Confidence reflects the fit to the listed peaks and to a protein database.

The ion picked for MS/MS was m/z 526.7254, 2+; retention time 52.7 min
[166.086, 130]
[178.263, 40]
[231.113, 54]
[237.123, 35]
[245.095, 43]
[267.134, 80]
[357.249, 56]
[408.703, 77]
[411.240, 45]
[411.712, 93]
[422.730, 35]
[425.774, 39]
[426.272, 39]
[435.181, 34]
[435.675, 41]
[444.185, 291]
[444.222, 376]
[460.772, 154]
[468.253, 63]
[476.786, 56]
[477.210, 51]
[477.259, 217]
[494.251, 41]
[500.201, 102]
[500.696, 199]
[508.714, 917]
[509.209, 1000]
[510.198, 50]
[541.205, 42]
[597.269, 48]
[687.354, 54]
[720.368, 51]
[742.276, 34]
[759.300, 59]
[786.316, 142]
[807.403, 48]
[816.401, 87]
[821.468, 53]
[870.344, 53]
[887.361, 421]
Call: (pyro)-QFNGQNNTF
Confidence: probable
Could also be: nothing close
Elemental formula: C46H61N13O16; Calculated monoisotopic mass: 1051.4359 Da; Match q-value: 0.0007; From protein: Zinc finger MIZ domain-containing protein 1 (ZMIZ1, Q9ULJ6); Species: Homo sapiens; Neutral mass: 1051.436 Da
Fragment annotation:
[166.086, 130] "y1"
[178.263, 40] "unknown"
[231.113, 54] "a2"
[237.123, 35] "unknown"
[245.095, 43] "unknown"
[267.134, 80] "y2"
[357.249, 56] "unknown"
[408.703, 77] "unknown"
[411.240, 45] "unknown"
[411.712, 93] "unknown"
[422.730, 35] "unknown"
[425.774, 39] "unknown"
[426.272, 39] "unknown"
[435.181, 34] "unknown"
[435.675, 41] "unknown"
[444.185, 291] "unknown"
[444.222, 376] "unknown"
[460.772, 154] "unknown"
[468.253, 63] "unknown"
[476.786, 56] "unknown"
[477.210, 51] "y4-18"
[477.259, 217] "unknown"
[494.251, 41] "unknown"
[500.201, 102] "unknown"
[500.696, 199] "unknown"
[508.714, 917] "unknown"
[509.209, 1000] "unknown"
[510.198, 50] "unknown"
[541.205, 42] "b5-17"
[597.269, 48] "unknown"
[687.354, 54] "unknown"
[720.368, 51] "unknown"
[742.276, 34] "unknown"
[759.300, 59] "unknown"
[786.316, 142] "b7"
[807.403, 48] "unknown"
[816.401, 87] "unknown"
[821.468, 53] "unknown"
[870.344, 53] "b8-17"
[887.361, 421] "b8"

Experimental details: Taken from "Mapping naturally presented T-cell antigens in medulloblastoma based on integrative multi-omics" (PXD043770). The sample is from Homo sapiens. Sample conditions: material: brain tumor tissue; clinical group: medulloblastoma; extract: HLA class I immunoprecipitation (W6/32). Undigested sample; no protease applied. Instrument: Orbitrap Fusion Lumos; fragmentation: CID.